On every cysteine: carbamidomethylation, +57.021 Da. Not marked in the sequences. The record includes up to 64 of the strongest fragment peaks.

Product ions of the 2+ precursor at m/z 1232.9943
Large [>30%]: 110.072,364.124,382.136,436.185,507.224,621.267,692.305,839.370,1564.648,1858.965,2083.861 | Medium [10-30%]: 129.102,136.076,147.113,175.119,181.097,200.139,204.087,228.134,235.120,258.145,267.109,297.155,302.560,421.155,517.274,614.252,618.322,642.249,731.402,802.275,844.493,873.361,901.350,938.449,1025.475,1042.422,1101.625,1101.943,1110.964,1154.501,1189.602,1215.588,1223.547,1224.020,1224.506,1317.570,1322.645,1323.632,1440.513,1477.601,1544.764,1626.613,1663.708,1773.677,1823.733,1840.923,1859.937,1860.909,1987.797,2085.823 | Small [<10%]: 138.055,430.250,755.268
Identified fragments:
147.113 y1+ +K
436.185 y3+ +CE
507.224 y4+ +A
621.267 y5+ +N
692.305 y6+ +A
839.370 y7+ +F
938.449 y8+ +V
1025.475 y9+ +S
1154.501 y10+ +E
1317.570 y11+ +Y
1477.601 y12+ +C
1564.648 y13+ +S
1663.708 y14+ +V
1823.733 y15+ +C
2083.861 y17+ +PY
1042.422 y17++
1110.964 y18++ +H
382.136 b3+ +DEH
642.249 b5+ +PY
802.275 b6+ +C
901.350 b7+ +V
1440.513 b11+
1626.613 b13+ +SV
1773.677 b14+ +F
129.102 y1-H2O+
258.145 y2-H2O+
1101.943 y18-H2O++
364.124 b3-H2O+
755.268 b12-H2O++
614.252 a5+
235.120 int. HP
267.109 int. EH
421.155 int. PYC
110.072 Imm-H
136.076 Imm-Y
Top hit: DEHPYCVSCYESVFANACEK
Match confidence: confident
Molecular formula: C104H149N27O37S3; Calculated monoisotopic mass: 2463.9770 Da; Error: -1.2 ppm; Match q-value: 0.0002

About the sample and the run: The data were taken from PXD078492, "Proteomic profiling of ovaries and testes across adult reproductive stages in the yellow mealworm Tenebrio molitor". Organism: Tenebrio molitor. Protease for the digest: trypsin. Instrument and fragmentation method: Q Exactive HF, HCD.